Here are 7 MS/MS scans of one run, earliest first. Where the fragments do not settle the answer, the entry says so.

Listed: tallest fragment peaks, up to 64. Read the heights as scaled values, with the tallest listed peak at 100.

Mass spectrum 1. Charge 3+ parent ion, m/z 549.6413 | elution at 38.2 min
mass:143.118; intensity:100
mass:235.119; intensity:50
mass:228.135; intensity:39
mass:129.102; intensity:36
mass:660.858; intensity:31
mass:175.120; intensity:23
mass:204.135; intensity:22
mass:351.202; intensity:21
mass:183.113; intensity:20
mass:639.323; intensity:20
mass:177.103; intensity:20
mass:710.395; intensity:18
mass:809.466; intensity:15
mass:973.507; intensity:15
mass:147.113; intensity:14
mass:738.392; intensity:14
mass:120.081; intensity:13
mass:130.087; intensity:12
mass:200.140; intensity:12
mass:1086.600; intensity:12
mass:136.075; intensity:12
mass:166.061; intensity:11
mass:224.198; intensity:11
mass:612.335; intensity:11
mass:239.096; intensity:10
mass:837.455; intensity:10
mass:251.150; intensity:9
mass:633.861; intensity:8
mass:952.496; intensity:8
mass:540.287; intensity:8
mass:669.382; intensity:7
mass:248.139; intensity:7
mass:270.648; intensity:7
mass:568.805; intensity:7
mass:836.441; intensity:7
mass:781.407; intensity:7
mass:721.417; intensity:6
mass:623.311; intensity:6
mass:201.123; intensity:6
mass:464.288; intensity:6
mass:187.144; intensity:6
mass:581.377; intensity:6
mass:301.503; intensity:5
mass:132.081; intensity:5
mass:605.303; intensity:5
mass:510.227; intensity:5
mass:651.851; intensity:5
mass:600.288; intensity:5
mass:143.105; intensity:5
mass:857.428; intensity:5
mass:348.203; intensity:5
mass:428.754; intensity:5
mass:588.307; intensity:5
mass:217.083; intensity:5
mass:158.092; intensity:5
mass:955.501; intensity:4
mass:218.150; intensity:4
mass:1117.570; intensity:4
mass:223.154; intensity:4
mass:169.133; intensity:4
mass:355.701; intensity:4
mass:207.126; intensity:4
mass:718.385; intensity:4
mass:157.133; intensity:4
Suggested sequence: GRGVGPDVVVGLHVER as its M+1 isotope
Estimated probability: 75%
Next best: anything else - 25%
Fragment ions: 175.120 y1, 639.323 b7, 177.103 b4-NH3++, 710.395 y6, 809.466 y7, 738.392 b8, 837.455 b9, 540.287 y4, 270.648 y4++, 158.092 y1-NH3, 355.701 y6++

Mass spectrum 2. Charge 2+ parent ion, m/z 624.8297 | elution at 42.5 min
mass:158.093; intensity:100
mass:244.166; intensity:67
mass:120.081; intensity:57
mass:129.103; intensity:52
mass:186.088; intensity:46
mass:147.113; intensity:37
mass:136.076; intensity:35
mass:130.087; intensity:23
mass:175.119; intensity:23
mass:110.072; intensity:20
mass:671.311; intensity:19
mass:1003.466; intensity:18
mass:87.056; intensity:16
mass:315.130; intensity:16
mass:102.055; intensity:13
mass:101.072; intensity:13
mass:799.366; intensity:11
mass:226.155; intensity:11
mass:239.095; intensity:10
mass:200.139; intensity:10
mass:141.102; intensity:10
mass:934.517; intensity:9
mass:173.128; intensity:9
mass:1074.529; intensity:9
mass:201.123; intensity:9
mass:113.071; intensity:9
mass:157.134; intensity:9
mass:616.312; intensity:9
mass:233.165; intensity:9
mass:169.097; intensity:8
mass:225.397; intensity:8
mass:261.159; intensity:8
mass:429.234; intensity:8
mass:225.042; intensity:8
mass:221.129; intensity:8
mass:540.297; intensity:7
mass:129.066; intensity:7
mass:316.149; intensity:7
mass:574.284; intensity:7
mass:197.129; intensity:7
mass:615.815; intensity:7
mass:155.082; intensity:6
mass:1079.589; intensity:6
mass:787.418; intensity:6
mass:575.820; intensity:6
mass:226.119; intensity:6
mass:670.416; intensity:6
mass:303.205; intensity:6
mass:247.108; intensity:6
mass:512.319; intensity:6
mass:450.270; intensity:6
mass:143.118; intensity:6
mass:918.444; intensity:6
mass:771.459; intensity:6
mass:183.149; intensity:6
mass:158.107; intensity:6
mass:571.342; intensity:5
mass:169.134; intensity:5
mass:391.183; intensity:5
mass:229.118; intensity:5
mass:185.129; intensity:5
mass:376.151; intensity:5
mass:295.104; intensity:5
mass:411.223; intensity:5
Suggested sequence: (cam)-GAEYTVDLVPK
Estimated probability: 70%
Next best: anything else - 30%
Fragment ions: 158.093 a2, 244.166 y2, 129.103 y1-H2O, 186.088 b2, 147.113 y1, 136.076 Imm-Y, 130.087 y1-NH3, 87.056 a1, 315.130 b3, 102.055 Imm-E, 226.155 y2-H2O, 934.517 y8, 173.128 int TV-CO, 201.123 int TV, 616.312 parent-NH3++, 429.234 int TVDL, 316.149 int TVD, 197.129 int VP, 615.815 parent-H2O++, 670.416 y6, 771.459 y7, 571.342 y5, 169.134 int VP-CO, 229.118 int DL

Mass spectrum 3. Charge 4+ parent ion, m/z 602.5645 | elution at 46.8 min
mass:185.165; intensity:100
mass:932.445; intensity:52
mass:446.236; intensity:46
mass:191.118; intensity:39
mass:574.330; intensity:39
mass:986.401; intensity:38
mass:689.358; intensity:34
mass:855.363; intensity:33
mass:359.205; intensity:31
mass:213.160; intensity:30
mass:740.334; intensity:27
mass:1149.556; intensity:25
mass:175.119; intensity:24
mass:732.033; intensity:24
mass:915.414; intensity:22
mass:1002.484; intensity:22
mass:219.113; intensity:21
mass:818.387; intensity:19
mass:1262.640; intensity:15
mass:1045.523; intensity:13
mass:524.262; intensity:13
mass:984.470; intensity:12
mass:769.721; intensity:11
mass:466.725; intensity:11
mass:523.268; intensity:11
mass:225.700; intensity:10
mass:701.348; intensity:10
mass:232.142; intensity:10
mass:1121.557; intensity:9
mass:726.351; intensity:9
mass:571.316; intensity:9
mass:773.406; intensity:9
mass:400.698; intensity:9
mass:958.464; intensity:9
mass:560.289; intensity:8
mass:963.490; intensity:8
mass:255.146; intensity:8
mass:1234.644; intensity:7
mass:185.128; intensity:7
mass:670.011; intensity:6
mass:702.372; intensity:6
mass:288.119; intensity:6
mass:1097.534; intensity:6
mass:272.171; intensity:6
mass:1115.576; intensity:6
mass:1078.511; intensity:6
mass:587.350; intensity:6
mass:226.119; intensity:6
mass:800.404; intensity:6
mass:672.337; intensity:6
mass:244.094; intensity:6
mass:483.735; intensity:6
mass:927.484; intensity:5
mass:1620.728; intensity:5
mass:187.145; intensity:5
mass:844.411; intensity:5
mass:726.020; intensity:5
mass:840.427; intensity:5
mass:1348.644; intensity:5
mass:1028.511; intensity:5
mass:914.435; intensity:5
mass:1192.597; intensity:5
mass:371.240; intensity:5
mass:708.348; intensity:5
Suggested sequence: VLADTLDRATGTFLNEDKSPSR as its M+1 isotope
Estimated probability: 98%
Elemental formula: C102H168N30O37 | Explained intensity: 55% | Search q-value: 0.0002
Fragment ions: 185.165 a2, 932.445 y8, 446.236 y4, 574.330 y5, 689.358 y6, 359.205 y3, 213.160 b2, 175.119 y1, 732.033 y20+++, 915.414 y8-NH3, 1045.523 y9, 769.721 y21+++, 466.725 y8++, 523.268 y9++, 726.351 y13++, 400.698 y7-H2O++, 560.289 y15+++, 185.128 int LA, 670.011 y18+++, 288.119 int ADT, 1097.534 y20++, 672.337 y6-NH3, 244.094 int NE, 1028.511 y9-NH3, 914.435 y8-H2O, 1192.597 y10, 708.348 y19+++

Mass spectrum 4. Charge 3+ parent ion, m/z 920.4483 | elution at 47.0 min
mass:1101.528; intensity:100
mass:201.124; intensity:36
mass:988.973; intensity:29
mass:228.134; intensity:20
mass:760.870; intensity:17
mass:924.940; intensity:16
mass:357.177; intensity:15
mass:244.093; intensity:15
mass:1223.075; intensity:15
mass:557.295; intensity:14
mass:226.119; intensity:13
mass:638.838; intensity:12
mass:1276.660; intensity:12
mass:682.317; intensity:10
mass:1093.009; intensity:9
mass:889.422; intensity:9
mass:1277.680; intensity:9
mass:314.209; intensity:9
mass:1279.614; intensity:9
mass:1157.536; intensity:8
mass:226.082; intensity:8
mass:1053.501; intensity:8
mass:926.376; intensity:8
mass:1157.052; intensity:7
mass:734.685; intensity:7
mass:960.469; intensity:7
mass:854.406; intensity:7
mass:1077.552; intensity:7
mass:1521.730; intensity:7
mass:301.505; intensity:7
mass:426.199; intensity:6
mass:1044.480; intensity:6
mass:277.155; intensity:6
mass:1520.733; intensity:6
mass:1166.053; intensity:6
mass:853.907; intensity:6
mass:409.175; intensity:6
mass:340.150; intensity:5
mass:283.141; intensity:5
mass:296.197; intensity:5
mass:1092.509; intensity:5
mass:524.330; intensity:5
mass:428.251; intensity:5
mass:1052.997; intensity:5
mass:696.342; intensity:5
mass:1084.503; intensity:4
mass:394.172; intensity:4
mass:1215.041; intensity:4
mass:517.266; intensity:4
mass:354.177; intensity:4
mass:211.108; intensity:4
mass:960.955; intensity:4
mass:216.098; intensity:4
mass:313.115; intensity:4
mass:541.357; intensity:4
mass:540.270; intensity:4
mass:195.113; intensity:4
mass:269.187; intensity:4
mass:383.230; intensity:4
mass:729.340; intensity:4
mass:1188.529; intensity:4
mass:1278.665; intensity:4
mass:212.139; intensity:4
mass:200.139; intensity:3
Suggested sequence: SILNEPQGAAAADEDSYENELPLRR as its M+1 isotope
Estimated probability: 99%
Elemental formula: C116H184N34O44 | Explained intensity: 79% | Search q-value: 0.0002 | Protein match: Cytochrome c oxidase subunit 1 (ctaD, A0ABY6I7G4) | Location: 2-26
Fragment ions: 1101.528 y20++, 201.124 b2, 988.973 y18++, 228.134 int LN, 760.870 y12++, 924.940 y16++, 357.177 int LNE, 244.093 int NE, 1223.075 y22++, 557.295 b5, 226.119 int PQ, 638.838 y10++, 1276.660 y10, 1093.009 y20-NH3++, 889.422 y15++, 314.209 b3, 1279.614 y23++, 1157.536 y21-NH3++, 226.082 int NE-H2O, 1053.501 y19++ M+1, 1157.052 y21-H2O++, 960.469 y17++, 854.406 y14++ M+1, 1521.730 y12 M+1, 1044.480 y19-NH3++, 1520.733 y12, 1166.053 y21++, 853.907 y14++, 283.141 int PQG, 296.197 b3-H2O, 1092.509 y20-H2O++, 524.330 y4-NH3, 428.251 b4, 1052.997 y19++, 696.342 y11++, 354.177 int PQGA, 216.098 int NE-CO, 541.357 y4, 540.270 b5-NH3, 200.139 int LN-CO

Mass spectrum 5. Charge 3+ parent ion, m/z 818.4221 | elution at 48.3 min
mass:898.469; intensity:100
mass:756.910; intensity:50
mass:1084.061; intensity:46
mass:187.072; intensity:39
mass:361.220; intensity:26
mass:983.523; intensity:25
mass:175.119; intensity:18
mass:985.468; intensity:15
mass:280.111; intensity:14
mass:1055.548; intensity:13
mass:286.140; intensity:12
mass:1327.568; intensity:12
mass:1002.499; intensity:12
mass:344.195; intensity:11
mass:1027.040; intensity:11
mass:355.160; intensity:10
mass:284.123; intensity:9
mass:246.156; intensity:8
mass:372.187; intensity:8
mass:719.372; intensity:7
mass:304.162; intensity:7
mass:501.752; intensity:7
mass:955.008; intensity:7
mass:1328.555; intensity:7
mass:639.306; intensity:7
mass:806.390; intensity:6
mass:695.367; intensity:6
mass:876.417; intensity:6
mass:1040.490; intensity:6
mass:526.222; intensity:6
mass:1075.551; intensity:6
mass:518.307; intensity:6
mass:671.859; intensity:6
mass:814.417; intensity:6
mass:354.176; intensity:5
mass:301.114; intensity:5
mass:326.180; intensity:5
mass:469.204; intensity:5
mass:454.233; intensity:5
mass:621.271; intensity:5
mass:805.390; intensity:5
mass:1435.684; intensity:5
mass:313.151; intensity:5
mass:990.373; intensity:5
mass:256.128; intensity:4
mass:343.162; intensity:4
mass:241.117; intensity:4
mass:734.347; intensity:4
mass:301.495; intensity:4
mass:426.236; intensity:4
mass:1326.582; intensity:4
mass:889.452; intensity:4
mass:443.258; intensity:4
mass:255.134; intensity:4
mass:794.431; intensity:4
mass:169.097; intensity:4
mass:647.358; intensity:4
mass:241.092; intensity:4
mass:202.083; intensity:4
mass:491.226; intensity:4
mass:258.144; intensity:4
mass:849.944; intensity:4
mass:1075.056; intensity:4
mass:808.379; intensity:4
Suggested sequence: DAVGGSGLPADAVQLVPGESRDSVR as its M+1 isotope
Estimated probability: 99%
Elemental formula: C102H170N32O38 | Explained intensity: 71% | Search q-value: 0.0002 | Protein match: Gamma-glutamyl phosphate reductase (proA, A0ABY6I536) | Location: 175-199
Fragment ions: 898.469 y17++, 756.910 y14++, 1084.061 y22++, 187.072 b2, 361.220 y3, 983.523 y19++, 175.119 y1, 985.468 y9-NH3, 1055.548 y21++, 286.140 b3, 1002.499 y9, 344.195 y3-NH3, 1027.040 y20++, 355.160 int PADA, 284.123 int PAD, 501.752 y9++, 955.008 y18++, 639.306 b8-H2O, 526.222 b7-H2O, 1075.551 y22-NH3++, 671.859 y12++, 814.417 y15++, 469.204 b6-H2O, 454.233 int PADAV, 343.162 b4, 169.097 int PA, 202.083 int GGS, 258.144 a3, 849.944 y16++, 1075.056 y22-H2O++

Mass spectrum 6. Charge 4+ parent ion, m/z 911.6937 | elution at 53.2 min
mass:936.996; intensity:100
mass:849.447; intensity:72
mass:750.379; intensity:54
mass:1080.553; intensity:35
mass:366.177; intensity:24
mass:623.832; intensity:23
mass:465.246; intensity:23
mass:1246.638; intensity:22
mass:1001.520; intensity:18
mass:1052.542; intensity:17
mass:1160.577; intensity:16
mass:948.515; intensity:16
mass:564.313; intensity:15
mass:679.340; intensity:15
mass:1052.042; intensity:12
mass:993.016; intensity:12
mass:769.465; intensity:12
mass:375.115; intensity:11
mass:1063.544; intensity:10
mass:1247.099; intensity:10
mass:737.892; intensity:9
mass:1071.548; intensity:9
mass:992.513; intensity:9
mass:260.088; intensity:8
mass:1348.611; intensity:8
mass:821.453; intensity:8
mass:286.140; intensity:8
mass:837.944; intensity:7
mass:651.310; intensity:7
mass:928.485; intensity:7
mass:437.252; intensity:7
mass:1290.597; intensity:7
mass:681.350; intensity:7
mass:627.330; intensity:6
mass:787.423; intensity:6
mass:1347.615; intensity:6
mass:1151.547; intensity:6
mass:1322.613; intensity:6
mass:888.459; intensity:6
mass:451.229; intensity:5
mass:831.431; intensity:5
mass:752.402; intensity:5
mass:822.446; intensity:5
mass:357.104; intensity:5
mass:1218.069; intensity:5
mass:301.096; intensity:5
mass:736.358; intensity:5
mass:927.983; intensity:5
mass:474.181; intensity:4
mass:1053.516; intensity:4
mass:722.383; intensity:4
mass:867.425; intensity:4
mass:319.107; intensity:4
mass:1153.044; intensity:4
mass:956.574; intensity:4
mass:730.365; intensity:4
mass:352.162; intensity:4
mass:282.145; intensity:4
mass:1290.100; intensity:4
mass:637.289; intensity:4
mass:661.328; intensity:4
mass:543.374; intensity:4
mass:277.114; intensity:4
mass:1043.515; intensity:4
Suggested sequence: LDHVVDAVVDSGDC(cam)GTEPTTVIDFSGGEPEIVRR as its M+2 isotope
Estimated probability: 99%
Elemental formula: C154H245N43O57S | Explained intensity: 88% | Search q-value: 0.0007
Fragment ions: 936.996 y17++, 849.447 b8, 750.379 b7, 1080.553 y20++, 366.177 b3, 623.832 y11++, 465.246 b4, 1246.638 y11, 1001.520 y18++, 1052.542 y19++ M+1, 1160.577 y21++, 948.515 b9, 564.313 b5, 679.340 b6, 1052.042 y19++, 993.016 y18-NH3++, 769.465 y6, 375.115 int DSGD, 1063.544 b10, 737.892 y13++, 1071.548 y20-H2O++, 992.513 y18-H2O++, 260.088 int DSG, 821.453 a8, 286.140 int VDA, 837.944 y15++, 928.485 y17-NH3++, 437.252 a4, 1290.597 y24++ M+1, 681.350 y12++, 787.423 y14++, 1347.615 y25++, 1151.547 y21-H2O++, 1322.613 b13, 888.459 y16++, 451.229 int DHVV, 831.431 b8-H2O, 1218.069 y22++, 301.096 int C(cam)GT-H2O, 927.983 y17-H2O++, 722.383 a7, 319.107 int C(cam)GT, 352.162 int DHV, 1290.100 y24++, 661.328 b6-H2O, 543.374 y4, 1043.515 y19-NH3++

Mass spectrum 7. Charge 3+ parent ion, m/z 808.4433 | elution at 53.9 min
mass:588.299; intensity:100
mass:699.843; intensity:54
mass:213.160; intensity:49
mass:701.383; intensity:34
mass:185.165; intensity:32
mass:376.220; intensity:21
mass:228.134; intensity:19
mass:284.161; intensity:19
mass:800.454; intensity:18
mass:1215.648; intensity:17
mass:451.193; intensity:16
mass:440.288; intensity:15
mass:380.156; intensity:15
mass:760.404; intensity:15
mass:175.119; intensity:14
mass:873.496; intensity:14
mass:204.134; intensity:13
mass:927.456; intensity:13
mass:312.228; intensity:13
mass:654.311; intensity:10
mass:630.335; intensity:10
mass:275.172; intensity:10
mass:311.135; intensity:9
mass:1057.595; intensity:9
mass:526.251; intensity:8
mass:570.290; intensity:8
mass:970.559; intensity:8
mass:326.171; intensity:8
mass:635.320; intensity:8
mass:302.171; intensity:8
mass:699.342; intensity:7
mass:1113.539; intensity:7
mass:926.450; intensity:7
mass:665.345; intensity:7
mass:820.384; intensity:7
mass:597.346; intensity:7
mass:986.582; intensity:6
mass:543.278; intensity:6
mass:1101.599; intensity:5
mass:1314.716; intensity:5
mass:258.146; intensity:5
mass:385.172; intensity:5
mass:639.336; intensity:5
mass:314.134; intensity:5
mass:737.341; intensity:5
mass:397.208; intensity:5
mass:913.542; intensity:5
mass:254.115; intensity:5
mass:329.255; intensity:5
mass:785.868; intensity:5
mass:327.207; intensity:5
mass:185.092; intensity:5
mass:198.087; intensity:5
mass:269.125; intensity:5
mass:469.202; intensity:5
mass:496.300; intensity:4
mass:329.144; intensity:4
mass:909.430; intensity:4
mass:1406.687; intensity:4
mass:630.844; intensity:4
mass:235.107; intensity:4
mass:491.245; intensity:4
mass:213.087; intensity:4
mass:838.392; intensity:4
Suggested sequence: unidentified

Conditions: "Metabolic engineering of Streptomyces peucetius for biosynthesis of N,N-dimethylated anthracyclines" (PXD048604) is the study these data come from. Material from Streptomyces peucetius subsp. caesius was analysed. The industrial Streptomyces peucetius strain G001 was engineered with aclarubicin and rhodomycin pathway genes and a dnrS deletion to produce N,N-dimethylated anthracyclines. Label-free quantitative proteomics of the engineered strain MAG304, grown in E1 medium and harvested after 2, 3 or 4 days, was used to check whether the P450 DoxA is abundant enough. The digest was prepared with trypsin. Instrument: Q Exactive HF; fragmentation: HCD.